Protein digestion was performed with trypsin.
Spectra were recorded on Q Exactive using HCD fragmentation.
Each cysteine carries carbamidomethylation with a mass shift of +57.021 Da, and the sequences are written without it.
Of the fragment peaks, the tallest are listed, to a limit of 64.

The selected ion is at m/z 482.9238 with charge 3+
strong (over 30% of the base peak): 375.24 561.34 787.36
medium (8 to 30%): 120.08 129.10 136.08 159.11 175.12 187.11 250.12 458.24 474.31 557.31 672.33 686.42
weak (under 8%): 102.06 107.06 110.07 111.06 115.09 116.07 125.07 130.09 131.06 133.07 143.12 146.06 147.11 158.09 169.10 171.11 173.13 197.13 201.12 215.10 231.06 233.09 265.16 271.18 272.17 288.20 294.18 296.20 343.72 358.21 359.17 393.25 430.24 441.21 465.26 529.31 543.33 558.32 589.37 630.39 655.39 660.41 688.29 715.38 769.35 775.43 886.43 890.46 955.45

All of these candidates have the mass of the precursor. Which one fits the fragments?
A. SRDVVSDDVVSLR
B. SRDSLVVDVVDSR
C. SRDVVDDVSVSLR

Best fit: C
The b and y ions that match come to 8 for A, 2 for B and 14 for C.

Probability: 99%
Interpreted peaks: 561.34 y5+; 787.36 b7+; 375.24 y3+; 474.31 y4+; 175.12 y1+; 458.24 b4+; 672.33 b6+; 557.31 b5+; 159.11 internal VS-CO; 187.11 internal VS; 660.41 y6+; 173.13 internal SL-CO; 358.21 y3-NH3+; 359.17 b3+; 201.12 internal SL; 955.45 b9-H2O+; 231.06 internal DD; 430.24 a4+; 529.31 a5+; 158.09 y1-NH3+; 890.46 y8+; 886.43 b8+; 215.10 internal DV; 775.43 y7+; 288.20 y2+; 271.18 y2-NH3+; 543.33 y5-H2O+; 169.10 internal VS-H2O; 769.35 b7-H2O+; 441.21 b4-NH3+